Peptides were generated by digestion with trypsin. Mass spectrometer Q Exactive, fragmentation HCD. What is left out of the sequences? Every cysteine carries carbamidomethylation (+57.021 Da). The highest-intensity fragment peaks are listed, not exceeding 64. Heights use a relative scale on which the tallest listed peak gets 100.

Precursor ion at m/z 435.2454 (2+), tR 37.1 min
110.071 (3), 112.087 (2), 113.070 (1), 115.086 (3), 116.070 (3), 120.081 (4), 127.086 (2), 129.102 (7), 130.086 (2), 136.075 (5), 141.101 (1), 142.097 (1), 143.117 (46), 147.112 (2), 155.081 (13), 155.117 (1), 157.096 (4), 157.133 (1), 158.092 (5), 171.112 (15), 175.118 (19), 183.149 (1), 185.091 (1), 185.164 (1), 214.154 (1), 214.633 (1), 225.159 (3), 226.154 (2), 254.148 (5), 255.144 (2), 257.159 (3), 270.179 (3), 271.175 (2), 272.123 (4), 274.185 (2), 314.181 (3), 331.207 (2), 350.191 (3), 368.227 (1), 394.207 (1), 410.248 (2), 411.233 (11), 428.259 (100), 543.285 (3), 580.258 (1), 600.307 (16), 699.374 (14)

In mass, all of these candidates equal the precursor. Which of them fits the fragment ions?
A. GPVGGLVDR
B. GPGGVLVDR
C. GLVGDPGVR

C
Matching the b and y ions to the spectrum gives 3 for A, 2 for B and 11 for C.

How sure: 0.99
Assignments: 112.087: imm(R-NH3), 127.086: int. PG-CO, 129.102: int. VG-CO, 143.117: a2, 155.081: int. PG, 157.096: int. VG, 158.092: y1-NH3, 171.112: b2, 175.118: y1, 214.633: y4²⁺, 254.148: int. PGV, 257.159: y2-NH3, 270.179: b3, 272.123: int. VGD, 274.185: y2, 314.181: y3-NH3, 331.207: y3, 350.191: y7²⁺, 410.248: y4-H2O, 411.233: y4-NH3, 428.259: y4, 543.285: y5, 600.307: y6, 699.374: y7